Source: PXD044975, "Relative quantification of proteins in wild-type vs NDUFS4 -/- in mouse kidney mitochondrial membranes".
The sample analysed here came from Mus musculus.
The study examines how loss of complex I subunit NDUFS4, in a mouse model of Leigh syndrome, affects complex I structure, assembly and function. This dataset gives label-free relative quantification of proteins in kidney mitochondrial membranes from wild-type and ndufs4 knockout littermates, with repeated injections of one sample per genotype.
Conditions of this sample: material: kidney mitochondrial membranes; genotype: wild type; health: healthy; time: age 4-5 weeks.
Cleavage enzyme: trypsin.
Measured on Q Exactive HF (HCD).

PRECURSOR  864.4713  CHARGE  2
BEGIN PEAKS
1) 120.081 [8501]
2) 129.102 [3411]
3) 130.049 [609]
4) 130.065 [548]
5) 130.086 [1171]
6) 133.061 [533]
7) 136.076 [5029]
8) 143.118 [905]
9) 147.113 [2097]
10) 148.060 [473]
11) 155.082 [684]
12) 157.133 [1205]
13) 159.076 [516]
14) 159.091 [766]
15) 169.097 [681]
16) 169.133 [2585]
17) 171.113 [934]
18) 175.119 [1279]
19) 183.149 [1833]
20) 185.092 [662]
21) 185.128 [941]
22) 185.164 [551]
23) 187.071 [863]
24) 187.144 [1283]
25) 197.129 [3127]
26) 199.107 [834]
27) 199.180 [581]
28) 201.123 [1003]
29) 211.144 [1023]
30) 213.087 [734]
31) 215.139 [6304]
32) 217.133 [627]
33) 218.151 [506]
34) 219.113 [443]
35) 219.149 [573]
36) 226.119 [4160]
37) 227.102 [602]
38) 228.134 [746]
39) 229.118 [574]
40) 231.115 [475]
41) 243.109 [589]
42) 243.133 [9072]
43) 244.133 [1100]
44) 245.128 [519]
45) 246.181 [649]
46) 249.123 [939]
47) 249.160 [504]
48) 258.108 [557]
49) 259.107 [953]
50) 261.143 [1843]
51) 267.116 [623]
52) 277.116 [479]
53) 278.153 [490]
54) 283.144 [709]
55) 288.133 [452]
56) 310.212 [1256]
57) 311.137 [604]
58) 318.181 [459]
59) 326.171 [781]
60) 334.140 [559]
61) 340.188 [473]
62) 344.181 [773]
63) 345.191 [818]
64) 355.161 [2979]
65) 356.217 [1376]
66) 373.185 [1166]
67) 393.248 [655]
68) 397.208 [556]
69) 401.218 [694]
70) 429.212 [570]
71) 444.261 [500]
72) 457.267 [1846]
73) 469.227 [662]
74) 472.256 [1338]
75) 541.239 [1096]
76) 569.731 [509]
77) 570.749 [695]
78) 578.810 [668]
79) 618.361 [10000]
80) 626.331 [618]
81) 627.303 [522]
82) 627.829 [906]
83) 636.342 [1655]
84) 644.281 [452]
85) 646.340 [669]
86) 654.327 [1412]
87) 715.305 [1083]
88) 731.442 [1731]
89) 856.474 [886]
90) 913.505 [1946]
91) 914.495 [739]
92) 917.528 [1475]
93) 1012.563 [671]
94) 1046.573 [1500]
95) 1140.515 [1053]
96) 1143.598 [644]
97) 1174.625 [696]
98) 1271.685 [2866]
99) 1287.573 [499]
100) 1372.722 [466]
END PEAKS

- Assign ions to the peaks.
  147.113 is y1 +K | 246.181 is y2 +V | 393.248 is y3 +F | 618.361 is y6 +PGA | 731.442 is y7 +L | 917.528 is y8 +W | 1046.573 is y9 +E | 1174.625 is y10 +Q | 1271.685 is y11 +P | 636.342 is y11++ | 1372.722 is y12 +T | 243.133 is b2 +LE | 356.217 is b3 +L | 457.267 is b4 +T | 129.102 is y1-H2O | 130.086 is y1-NH3 | 578.810 is y10-H2O++ | 627.829 is y11-NH3++ | 215.139 is a2 | 155.082 is int(PG) | 171.113 is int(TP-CO) | 183.149 is int(LP-CO) | 199.107 is int(TP) | 211.144 is int(LP) | 219.113 is int(AF) | 226.119 is int(PQ) | 258.108 is int(QE) | 318.181 is int(AFV) | 326.171 is int(ELT-H2O) | 344.181 is int(ELT) | 355.161 is int(PQE) | 373.185 is int(PGAF) | 429.212 is int(EWL) | 472.256 is int(PGAFV) | 541.239 is int(PQEW) | 654.327 is int(PQEWL) | 120.081 is Imm-F | 159.091 is Imm-W

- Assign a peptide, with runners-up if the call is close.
  LELTPQEWLPGAFVK (confident)

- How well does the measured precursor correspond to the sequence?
  Calculated m/z 864.4720 implies an error of -0.8 ppm.

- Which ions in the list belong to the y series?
  y1, y2, y3, y6, y7, y8, y9, y10, y11 and y12.